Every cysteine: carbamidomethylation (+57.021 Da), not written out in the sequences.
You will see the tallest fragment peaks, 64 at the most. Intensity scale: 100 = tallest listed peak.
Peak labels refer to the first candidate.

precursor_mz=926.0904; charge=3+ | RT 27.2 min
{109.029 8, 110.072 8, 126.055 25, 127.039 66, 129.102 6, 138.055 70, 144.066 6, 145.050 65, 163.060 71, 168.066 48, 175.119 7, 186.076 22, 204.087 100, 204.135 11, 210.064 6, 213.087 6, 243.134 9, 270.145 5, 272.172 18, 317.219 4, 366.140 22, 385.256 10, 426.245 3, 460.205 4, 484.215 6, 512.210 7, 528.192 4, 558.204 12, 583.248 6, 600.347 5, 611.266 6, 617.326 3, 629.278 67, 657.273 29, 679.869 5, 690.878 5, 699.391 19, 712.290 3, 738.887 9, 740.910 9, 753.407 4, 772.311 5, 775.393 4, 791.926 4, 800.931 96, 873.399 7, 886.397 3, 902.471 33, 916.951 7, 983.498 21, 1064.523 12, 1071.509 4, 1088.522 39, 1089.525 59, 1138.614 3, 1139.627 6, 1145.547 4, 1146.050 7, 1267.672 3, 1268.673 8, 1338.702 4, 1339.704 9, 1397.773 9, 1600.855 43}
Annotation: 204.087 = oxonium HexNAc; 800.931 = Y1++; 138.055 = oxonium HexNAc fragment; 168.066 = oxonium HexNAc-2H2O; 1600.855 = Y1; 902.471 = Y2++; 366.140 = oxonium HexHexNAc; 186.076 = oxonium HexNAc-H2O; 983.498 = Y3++; 699.391 = Y0++; 272.172 = y2; 1064.523 = Y4++; 385.256 = y3; 1397.773 = Y0; 243.134 = b2; 1146.050 = Y5++ isotope; 175.119 = y1; 144.066 = oxonium HexNAc fragment; 600.347 = y5; 528.192 = oxonium Hex2HexNAc; 1145.547 = Y5++; 1138.614 = y10-NH3; 1267.672 = y11-NH3
Possible identities:
1. IELEAN[+1378.4757]KTNIPR [0.90]
Modifications: an N-glycan of composition HexNAc2Hex6 on N6
Intensity explained: 48%
Bond coverage: 5 of 11
Source protein: Ig-like domain-containing protein (A0A1I8I158)
Species: Macrostomum lignano
Order not fixed by the main ion series: I1-E2, L3-K7, T8-N9

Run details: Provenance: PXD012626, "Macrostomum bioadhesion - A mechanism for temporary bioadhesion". Species: Macrostomum lignano. Sample conditions: strain: DV1. The enzyme used for digestion was trypsin. Mass spectrometer Q Exactive, fragmentation HCD.